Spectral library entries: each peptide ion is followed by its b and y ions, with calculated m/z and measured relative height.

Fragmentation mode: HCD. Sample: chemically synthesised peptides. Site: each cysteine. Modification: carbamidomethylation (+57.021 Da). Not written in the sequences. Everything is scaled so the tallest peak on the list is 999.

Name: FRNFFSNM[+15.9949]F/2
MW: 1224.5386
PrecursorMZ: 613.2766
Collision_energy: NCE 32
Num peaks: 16
166.0863 470 y1
304.1768 100 b2
313.1216 330 y2
356.6819 20 b5++
400.1979 20 b6++
418.2197 110 b3
427.1646 60 y3
457.2194 80 b7++
514.1966 30 y4
530.7371 140 b8++
565.2881 310 b4
712.3566 629 b5
799.3886 310 b6
913.4315 999 b7
1060.4669 120 b8
1078.4774 20 y8

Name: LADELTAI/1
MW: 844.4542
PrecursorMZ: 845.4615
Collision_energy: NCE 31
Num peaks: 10
132.1019 60 y1
185.1284 250 b2
203.1390 120 y2
300.1554 689 b3
304.1867 70 y3
429.1980 999 b4
542.2820 180 b5
643.3297 270 b6
714.3668 170 b7
732.3774 150 y7

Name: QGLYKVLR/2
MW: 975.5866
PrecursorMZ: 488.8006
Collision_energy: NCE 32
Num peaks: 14
175.1190 460 y1
186.0873 210 b2
258.1868 70 y4++
288.2030 390 y2
299.1714 220 b3
339.7185 260 y5++
387.2714 859 y3
396.2605 120 y6++
424.7713 230 y7++
515.3664 999 y4
678.4297 789 y5
791.5138 280 y6
802.4822 20 b7
848.5353 190 y7